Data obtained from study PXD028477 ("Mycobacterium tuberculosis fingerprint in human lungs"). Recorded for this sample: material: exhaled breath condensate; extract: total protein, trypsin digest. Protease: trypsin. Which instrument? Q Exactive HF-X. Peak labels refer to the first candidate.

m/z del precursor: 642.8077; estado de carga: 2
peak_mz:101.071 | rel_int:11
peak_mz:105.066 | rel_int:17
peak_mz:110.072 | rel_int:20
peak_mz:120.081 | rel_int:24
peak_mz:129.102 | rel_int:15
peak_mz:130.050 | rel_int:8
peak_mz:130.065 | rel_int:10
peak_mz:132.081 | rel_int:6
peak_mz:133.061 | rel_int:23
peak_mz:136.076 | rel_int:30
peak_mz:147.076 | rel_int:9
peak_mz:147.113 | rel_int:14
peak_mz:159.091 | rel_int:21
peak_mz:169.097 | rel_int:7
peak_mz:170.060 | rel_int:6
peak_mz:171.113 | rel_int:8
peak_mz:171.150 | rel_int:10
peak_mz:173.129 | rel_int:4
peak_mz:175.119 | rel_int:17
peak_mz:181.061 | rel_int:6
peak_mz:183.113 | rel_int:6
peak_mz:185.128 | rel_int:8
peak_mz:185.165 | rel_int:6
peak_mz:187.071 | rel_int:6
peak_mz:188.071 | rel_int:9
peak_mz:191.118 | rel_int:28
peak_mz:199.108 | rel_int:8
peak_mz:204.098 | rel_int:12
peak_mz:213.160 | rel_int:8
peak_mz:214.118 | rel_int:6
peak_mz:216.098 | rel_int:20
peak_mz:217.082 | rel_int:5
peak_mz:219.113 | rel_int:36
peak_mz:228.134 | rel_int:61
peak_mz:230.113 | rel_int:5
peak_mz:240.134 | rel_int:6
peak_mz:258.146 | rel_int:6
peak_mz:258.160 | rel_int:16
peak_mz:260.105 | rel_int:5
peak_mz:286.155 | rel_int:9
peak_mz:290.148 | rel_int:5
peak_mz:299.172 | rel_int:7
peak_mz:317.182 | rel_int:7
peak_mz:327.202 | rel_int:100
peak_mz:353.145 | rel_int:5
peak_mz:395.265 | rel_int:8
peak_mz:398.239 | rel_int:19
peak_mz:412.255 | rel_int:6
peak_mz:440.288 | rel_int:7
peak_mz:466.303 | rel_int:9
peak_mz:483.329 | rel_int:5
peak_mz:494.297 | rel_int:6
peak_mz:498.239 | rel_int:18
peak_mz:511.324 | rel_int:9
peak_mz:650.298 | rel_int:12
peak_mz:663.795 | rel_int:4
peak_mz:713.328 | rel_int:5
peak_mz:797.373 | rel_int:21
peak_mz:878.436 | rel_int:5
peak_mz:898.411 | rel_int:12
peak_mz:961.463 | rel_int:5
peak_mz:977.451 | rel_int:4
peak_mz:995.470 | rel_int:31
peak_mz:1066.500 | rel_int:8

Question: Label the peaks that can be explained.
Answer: 219.11 is b2 | 995.47 is y9 | 191.12 is a2 | 120.08 is imm F | 797.37 is y7 | 498.24 is y9++ | 129.10 is y1-H2O | 147.11 is y1 | 898.41 is y8 | 650.30 is y6 | 1066.50 is y10 | 258.15 is y2-H2O | 290.15 is b3 | 977.45 is y9-H2O

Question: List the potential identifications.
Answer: AFAPTFAESSEK (very high, 99%)

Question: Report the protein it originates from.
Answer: Thioredoxin (trxB1, L7N664, Mycobacterium tuberculosis), residues 35 to 46.